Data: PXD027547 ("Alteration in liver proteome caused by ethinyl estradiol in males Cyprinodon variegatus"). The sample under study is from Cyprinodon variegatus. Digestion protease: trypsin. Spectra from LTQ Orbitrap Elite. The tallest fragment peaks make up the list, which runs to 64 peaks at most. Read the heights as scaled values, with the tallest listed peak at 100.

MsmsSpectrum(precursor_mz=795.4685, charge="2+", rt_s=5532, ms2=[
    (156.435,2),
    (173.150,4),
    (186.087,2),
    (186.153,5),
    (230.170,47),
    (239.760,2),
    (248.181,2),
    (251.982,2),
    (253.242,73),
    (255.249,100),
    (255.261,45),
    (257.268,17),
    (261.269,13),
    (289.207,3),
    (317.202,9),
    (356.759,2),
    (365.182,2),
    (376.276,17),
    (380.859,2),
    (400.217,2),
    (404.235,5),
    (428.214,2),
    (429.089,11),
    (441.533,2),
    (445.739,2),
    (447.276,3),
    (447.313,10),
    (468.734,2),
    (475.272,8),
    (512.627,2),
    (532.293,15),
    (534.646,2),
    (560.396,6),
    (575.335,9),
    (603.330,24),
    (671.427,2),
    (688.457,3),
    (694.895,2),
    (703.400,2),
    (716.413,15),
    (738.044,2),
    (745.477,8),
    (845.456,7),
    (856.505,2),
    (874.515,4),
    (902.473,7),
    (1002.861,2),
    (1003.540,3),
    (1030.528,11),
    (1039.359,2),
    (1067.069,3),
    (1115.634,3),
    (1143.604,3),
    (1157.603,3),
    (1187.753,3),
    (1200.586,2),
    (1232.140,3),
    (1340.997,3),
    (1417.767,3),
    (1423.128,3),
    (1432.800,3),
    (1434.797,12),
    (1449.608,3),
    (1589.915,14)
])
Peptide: (+229.16)-SSAGALEGQLAK(+229.16) [firm]
Formula: C63[13C]8H122N16[15N]2O22; Explained intensity: 39%; Bond coverage: 11 of 11; Source protein: Cathepsin K (A0A3Q2DBK8); Species: Cyprinodon variegatus; Specificity: one end was not made by the enzyme
Assignments:
  230.17 whole tag
  603.33 b5
  376.28 y1
  716.41 b6
  532.29 b4
  1589.92 p
  1030.53 b9
  447.31 y2
  575.34 a5
  317.20 b1
  745.48 y5
  475.27 b3
  845.46 b7
  902.47 b8
  560.40 y3
  404.24 b2
  874.52 y6
  447.28 a3
  289.21 a1
  688.46 y4
  856.51 y6-H2O
  671.43 y4-NH3
  428.21 int. LEGQ